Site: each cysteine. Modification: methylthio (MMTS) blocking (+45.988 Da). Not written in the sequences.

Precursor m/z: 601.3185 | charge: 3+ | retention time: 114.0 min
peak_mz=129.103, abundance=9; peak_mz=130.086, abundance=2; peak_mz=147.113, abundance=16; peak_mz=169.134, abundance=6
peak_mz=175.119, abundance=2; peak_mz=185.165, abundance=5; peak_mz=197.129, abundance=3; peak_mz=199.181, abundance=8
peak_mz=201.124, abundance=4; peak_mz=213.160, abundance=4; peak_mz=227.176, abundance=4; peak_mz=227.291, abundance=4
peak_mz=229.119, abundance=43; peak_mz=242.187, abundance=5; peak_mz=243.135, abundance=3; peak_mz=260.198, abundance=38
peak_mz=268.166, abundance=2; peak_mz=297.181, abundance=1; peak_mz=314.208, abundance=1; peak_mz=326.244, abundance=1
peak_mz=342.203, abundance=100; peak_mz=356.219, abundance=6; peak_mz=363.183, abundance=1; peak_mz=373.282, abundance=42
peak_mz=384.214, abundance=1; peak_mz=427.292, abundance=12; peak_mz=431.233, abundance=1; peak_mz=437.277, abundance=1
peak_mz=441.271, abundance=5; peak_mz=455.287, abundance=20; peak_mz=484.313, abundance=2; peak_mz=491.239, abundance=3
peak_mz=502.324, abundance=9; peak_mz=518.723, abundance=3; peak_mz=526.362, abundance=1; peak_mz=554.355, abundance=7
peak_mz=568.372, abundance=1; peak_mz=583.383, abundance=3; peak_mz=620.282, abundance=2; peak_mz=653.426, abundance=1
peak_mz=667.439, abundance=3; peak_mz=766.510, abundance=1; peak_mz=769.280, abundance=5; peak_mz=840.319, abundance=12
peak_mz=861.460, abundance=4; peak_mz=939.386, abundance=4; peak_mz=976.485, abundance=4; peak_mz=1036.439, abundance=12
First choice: IVVELIVPVACEQGMR 0.98
PTMs: only the fixed ones; Chemical formula: C78H136N20O22S3; Mass error: +2.0 ppm; Intensity explained: 16%; Cleavages seen: 12 of 15; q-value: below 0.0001
Labelled peaks: 1036.44: y9, 840.32: y7, 554.36: b5, 185.17: a2, 769.28: y6, 441.27: b4, 213.16: b2, 939.39: y8, 667.44: b6, 518.72: y9++, 491.24: y4, 175.12: y1, 620.28: y5, 363.18: y3, 766.51: b7, 526.36: a5

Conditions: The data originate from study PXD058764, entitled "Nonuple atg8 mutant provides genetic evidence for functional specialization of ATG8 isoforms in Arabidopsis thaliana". Species of origin: Arabidopsis thaliana. Experimental condition: strain: Col-0; material: seedlings, 7-day-old; extract: streptavidin pull-down of biotinylated proteins, on-bead trypsin digest. Digestion of the proteins employed trypsin. MS2 spectra: HCD, acquired on Orbitrap Exploris 480.